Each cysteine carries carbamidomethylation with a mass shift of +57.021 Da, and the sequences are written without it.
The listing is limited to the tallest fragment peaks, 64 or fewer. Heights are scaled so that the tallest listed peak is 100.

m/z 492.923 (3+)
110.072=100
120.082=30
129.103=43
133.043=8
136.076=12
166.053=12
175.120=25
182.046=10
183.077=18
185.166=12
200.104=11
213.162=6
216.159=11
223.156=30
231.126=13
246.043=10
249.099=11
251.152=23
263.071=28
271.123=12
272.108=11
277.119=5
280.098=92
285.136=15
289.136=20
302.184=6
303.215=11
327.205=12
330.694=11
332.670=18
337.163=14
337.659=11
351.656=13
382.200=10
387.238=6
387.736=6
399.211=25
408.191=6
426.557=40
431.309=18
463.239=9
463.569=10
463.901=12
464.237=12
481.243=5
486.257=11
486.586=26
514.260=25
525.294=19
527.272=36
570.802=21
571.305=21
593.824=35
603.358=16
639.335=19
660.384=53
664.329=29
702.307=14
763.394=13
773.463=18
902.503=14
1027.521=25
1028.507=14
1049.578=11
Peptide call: AQHITYVHQHSR (0.99)
Modified residues: none; Molecular formula: C64H97N23O18; Calculated monoisotopic mass: 1475.7382 Da; Bonds covered: 8 of 11; From protein: DNA replication licensing factor MCM7 (MCM7, P33993); Taxon: Homo sapiens; Precursor neutral mass: 1475.747 Da; Order not shown by the fragments: A1-Q2, T5-Y6, H10-S11
Peak annotations: 110.072: immonium H, 136.076: immonium Y, 175.120: y1, 183.077: b2-NH3, 200.104: b2, 332.670: y5 2+, 337.163: b3, 382.200: y6 2+, 399.211: y3, 426.557: y10 3+, 514.260: y8 2+, 527.272: y4, 570.802: y9 2+, 571.305: y9 2+ M+1, 639.335: y10 2+, 664.329: y5, 763.394: y6, 1027.521: y8
Probable second peptide in the scan: CKHFELGGDKKR (3+, m/z 492.26): 289.136: b2, 303.215: y2, 431.309: y3, 603.358: y5, 660.384: y6, 702.307: b5, 773.463: y7, 902.503: y8, 1049.578: y9

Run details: Taxonomy: Homo sapiens. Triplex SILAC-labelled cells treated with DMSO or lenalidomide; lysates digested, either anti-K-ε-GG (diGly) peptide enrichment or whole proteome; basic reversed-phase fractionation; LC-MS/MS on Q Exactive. Frag. method: HCD.